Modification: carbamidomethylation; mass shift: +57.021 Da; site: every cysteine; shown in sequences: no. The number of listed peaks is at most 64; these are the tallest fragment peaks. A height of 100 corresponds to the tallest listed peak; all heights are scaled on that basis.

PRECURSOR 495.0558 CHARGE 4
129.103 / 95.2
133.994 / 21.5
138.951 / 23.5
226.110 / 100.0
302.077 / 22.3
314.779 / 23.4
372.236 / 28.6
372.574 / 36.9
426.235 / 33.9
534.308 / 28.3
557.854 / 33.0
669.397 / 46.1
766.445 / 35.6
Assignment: KPVLKKPEPPPPPAKEPK, low
Neutral mass: 1976.194 Da
Peak labels:
129.103 / 95.2 <y1-H2O>
133.994 / 21.5 <?>
138.951 / 23.5 <?>
226.110 / 100.0 <?>
302.077 / 22.3 <?>
314.779 / 23.4 <?>
372.236 / 28.6 <b10^3>
372.574 / 36.9 <b10^3 M+1>
426.235 / 33.9 <internal PAKE>
534.308 / 28.3 <?>
557.854 / 33.0 <b10^2>
669.397 / 46.1 <y6>
766.445 / 35.6 <y7>

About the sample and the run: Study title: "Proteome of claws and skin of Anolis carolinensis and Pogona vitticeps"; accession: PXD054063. Species in the dataset: Anolis carolinensis and Pogona vitticeps. The sample: material: back skin. Cleaved with trypsin. Instrument: Orbitrap Exploris 480; fragmentation: HCD.